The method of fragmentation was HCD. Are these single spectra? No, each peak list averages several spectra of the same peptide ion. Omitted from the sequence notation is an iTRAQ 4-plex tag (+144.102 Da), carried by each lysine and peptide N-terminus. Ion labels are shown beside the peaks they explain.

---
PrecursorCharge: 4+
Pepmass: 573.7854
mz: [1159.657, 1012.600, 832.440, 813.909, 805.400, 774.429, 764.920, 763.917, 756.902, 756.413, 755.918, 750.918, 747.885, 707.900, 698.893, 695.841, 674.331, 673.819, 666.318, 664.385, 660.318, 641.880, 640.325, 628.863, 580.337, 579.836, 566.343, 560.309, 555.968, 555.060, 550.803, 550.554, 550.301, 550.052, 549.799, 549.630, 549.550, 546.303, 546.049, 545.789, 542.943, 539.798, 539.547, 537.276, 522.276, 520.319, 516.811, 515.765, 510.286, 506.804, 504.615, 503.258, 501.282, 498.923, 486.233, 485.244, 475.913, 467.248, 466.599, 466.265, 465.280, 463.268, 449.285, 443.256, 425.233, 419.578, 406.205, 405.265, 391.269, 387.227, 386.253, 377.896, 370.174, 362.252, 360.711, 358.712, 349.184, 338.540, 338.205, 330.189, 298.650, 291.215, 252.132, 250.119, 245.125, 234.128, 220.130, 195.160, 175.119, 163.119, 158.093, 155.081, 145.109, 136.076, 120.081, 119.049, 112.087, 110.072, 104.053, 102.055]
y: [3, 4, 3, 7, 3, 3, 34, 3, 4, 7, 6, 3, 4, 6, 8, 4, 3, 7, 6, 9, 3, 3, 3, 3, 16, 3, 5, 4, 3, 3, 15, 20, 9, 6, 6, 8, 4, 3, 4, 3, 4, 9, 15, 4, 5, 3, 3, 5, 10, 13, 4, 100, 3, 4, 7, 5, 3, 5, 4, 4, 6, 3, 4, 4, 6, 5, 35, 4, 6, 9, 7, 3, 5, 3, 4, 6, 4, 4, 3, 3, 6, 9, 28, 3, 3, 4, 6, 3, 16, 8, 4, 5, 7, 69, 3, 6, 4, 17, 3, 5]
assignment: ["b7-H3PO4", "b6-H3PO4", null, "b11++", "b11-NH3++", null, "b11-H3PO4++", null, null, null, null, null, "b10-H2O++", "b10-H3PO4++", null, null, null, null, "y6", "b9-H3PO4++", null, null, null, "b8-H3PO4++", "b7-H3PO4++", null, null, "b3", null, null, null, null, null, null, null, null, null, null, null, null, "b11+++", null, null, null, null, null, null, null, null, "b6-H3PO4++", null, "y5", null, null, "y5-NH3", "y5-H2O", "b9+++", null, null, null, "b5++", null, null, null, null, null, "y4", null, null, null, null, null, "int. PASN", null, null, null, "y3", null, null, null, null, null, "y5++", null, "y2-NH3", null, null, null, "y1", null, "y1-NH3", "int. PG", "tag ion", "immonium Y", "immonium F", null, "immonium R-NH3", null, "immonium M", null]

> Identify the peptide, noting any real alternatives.
QMRPKT(+79.97)FPASNYPGSSR
Estimated confidence: 0.99

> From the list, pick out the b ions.
b3, b5, b9 and b11.

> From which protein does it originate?
Serine/threonine-protein kinase LATS1 (Lats1, Q8BYR2), residues 12 to 28.